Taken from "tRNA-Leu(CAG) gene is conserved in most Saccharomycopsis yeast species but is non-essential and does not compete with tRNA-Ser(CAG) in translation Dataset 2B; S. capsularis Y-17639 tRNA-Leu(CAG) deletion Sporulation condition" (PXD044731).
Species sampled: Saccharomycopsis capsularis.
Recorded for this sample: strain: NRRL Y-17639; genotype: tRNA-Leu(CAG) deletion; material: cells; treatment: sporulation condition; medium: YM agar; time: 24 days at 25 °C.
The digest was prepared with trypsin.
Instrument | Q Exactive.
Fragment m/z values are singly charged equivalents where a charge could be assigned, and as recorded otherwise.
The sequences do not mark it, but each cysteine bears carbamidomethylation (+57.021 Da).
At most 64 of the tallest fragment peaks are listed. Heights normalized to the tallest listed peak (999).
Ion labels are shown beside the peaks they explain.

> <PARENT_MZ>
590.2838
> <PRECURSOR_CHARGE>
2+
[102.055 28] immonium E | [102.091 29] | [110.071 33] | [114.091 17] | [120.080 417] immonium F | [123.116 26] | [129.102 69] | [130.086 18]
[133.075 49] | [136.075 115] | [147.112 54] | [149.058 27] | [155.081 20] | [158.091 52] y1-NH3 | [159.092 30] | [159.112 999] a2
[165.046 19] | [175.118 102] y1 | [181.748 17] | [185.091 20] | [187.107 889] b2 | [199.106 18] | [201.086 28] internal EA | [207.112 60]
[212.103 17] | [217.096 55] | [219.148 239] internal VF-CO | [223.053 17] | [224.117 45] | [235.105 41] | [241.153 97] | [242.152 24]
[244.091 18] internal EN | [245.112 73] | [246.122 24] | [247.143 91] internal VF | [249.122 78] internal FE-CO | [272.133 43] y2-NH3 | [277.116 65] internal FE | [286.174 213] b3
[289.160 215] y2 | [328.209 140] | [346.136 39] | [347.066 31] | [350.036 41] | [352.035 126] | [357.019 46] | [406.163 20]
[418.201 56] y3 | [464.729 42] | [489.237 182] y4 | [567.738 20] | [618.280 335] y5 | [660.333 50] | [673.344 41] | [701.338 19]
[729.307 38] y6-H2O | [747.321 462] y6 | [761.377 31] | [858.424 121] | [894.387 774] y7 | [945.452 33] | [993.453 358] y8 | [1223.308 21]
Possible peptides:
1. SVVFEEAENR (confidence 99%)
Formula: C50H78N14O19; Mass error: -3.2 ppm; Protein: ornithine carbamoyltransferase (DASC09_028150, A0AAV5QLS8); Protein positions: 306-315; Order not fixed by the main ion series: S1-V2